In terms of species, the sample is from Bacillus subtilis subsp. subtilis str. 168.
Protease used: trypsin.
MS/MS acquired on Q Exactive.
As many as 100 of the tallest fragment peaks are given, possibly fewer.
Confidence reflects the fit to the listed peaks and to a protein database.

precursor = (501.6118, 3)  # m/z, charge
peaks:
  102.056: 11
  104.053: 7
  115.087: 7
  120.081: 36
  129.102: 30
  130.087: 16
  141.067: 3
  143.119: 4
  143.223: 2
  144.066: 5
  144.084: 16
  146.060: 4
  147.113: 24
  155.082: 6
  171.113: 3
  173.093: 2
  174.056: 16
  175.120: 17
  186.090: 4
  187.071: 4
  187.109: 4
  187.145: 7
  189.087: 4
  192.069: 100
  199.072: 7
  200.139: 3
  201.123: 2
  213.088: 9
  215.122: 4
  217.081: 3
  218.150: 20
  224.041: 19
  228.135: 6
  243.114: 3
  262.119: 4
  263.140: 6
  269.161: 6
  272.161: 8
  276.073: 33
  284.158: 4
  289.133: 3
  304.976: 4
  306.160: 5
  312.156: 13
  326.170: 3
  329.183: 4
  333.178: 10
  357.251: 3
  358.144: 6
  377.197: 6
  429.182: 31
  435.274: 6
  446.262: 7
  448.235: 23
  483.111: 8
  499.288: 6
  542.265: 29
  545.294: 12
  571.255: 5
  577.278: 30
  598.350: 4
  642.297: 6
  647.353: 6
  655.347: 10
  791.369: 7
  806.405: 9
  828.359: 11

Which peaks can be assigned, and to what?
120.081 -> immonium F | 129.102 -> y1-H2O | 147.113 -> y1 | 130.087 -> y1-NH3 | 545.294 -> y5 | 806.405 -> y7 | 272.161 -> b3 | 499.288 -> b5 | 141.067 -> b2-H2O

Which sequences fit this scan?
* TGIVQVVFNPDVSK, probability 0.99

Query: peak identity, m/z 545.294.
The ion y5 gives the peak at m/z 545.294; it corresponds to the last 5 residues (PDVSK), charge 1+.

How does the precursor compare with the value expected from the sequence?
Theoretical m/z = 501.6120, thus error = -0.3 ppm.

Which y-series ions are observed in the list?
y1, y5 and y7.